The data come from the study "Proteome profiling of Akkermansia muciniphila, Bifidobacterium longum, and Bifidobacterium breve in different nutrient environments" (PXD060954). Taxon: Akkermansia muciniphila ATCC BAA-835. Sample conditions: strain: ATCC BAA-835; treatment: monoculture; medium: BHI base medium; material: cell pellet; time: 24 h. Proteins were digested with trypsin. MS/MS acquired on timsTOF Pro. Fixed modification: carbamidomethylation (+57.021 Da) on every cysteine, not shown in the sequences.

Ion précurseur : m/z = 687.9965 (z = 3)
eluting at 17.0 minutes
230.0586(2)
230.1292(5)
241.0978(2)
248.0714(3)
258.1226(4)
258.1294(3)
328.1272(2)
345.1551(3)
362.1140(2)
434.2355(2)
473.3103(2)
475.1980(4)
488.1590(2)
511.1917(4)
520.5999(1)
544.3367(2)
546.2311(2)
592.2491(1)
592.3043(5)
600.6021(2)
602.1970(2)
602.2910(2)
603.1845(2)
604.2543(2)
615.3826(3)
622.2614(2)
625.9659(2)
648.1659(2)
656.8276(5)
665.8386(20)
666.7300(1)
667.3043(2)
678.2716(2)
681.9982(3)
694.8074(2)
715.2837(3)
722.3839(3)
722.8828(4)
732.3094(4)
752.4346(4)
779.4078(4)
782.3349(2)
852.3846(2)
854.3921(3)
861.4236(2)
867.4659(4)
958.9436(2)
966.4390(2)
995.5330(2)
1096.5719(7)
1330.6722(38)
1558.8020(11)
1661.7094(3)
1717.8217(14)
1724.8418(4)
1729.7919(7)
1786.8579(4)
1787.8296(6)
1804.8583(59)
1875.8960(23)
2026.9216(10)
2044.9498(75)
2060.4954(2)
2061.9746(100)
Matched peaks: 230.0586 [internal-SC-H2O], 230.1292 [a2], 248.0714 [internal-SC], 258.1226 [b2], 345.1551 [b3], 362.1140 [internal-SCN], 434.2355 [y9++], 473.3103 [y5], 475.1980 [internal-SCNI], 544.3367 [y6], 592.3043 [y12++], 602.1970 [b5-NH3], 602.2910 [y17+++], 615.3826 [y7], 625.9659 [y18+++], 656.8276 [y13-H2O++], 665.8386 [y13++], 681.9982 [parent-H2O+++], 715.2837 [b6-NH3], 722.3839 [y14++], 722.8828 [y14++ 13C], 732.3094 [b6], 752.4346 [y8], 779.4078 [y15++], 867.4659 [y9], 995.5330 [y10], 1096.5719 [y11], 1330.6722 [y13], 1717.8217 [y16], 1786.8579 [y17-H2O], 1787.8296 [y17-NH3], 1804.8583 [y17], 1875.8960 [y18], 2061.9746 [parent]
Sequence: WASCNIFSTQDHAAAAIAK, 0.99
Modifications: only the fixed ones
Molecular formula: C90H136N26O28S
Error: -3.0 ppm
Explained intensity: 69%
Bonds covered: 14 of 18
Source protein: Adenosylhomocysteinase (ahcY, B2UR10)
Residues: 77-95
Taxon: Akkermansia muciniphila
Observed mass: 2060.968 Da